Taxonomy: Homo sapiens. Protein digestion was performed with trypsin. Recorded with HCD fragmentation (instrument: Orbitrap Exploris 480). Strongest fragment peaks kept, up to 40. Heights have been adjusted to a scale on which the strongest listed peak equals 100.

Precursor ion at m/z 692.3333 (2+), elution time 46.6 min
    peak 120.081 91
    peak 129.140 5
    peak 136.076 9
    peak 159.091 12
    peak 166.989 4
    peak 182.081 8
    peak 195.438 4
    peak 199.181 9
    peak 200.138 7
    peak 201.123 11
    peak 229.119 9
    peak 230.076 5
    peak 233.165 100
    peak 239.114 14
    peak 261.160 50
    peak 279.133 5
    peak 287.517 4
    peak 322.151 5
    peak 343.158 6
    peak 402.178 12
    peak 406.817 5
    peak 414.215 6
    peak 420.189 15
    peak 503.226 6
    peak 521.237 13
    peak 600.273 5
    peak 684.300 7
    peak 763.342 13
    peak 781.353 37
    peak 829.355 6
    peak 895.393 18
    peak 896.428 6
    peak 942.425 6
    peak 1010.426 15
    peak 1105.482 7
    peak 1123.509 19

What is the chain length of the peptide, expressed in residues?
Peptide length = 11 residues.

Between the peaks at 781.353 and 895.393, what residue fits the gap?
Peak-to-peak difference 114.040; matches asparagine (N), residue mass 114.043.

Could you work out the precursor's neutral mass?
Neutral mass: 1382.652 Da; formula: (m/z − 1.00728) × 2.

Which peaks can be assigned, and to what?
233.17 is a(2), 120.08 is F immonium, 261.16 is b(2), 781.35 is y(6), 1123.51 is y(9), 895.39 is y(7), 420.19 is y(3), 1010.43 is y(8), 239.11 is int TH, 521.24 is y(4), 763.34 is y(6)-H2O, 402.18 is y(3)-H2O, 201.12 is int LD-CO, 136.08 is Y immonium, 229.12 is int LD, 182.08 is y(1), 684.30 is y(5), 503.23 is y(4)-H2O, 230.08 is int DN

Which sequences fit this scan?
* FLLDNPYTHTY - high

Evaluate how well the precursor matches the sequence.
Compared with the calculated m/z (692.3326), the error amounts to +1.0 ppm.

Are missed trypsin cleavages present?
Zero.

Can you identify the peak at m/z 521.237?
The peak at m/z 521.237 comes from y(4), that is, the last 4 residues (THTY), charge 1+.

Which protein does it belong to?
Phospholipase A2 (PLA2G1B, P04054), residues 85 to 95.